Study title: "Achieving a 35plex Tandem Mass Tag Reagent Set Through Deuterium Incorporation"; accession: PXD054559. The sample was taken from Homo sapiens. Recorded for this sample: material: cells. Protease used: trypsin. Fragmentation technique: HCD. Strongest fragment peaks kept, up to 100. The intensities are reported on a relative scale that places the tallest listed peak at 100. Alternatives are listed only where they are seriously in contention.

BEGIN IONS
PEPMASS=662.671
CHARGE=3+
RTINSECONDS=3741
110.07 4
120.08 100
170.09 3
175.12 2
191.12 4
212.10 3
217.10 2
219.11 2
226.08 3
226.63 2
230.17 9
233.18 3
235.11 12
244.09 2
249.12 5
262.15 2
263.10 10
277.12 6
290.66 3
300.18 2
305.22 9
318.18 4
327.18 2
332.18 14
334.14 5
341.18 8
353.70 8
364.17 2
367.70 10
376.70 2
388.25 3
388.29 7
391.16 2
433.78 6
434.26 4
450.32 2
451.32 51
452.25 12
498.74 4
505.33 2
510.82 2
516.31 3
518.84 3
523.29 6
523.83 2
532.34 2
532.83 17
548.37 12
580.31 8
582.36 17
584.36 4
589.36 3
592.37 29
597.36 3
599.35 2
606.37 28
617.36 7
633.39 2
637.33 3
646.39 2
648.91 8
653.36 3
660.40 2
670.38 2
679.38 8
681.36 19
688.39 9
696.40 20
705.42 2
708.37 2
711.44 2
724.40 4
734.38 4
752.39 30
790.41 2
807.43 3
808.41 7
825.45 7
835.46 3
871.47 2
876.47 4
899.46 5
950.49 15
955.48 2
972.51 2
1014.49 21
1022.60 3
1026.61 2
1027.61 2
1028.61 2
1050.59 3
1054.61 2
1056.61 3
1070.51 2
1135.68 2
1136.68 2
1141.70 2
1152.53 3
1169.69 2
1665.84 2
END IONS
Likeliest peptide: [TMTpro]-M[Oxidation]AGTAFDFENMK[TMTpro] 99%
Modifications: a TMTpro tag on the N-terminus, oxidation on M1 and a TMTpro tag on K12 | Molecular formula: C75[13C]14H138N16[15N]4O26S2 | Calculated mass: 1984.9884 Da | Intensity explained: 61% | Bonds covered: 11 of 11 | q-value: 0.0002 | Source protein: Rab GDP dissociation inhibitor alpha (GDI1, P31150) | Position in protein: 424-435 | Residues whose order the peaks leave open: none
Peak identities:
120.08 → immonium F
191.12 → int. AF-28
219.11 → int. AF
226.08 → int. EN-18
235.11 → int. FD-28
244.09 → int. EN
249.12 → int. FE-28
263.10 → int. FD
277.12 → int. FE
305.22 → whole tag
334.14 → int. AFD
391.16 → int. FEN
451.32 → y1
452.25 → b1
516.31 → b3-64
523.29 → b2
580.31 → b3
582.36 → y2
617.36 → b4-64
653.36 → a4
679.38 → y3-17
681.36 → b4
688.39 → b5-64
696.40 → y3
724.40 → a5
734.38 → b5-18
752.39 → b5
807.43 → y4-18
808.41 → y4-17
825.45 → y4
835.46 → b6-64
871.47 → a6
899.46 → b6
950.49 → b7-64
955.48 → y5-17
972.51 → y5
1014.49 → b7
1070.51 → y6-17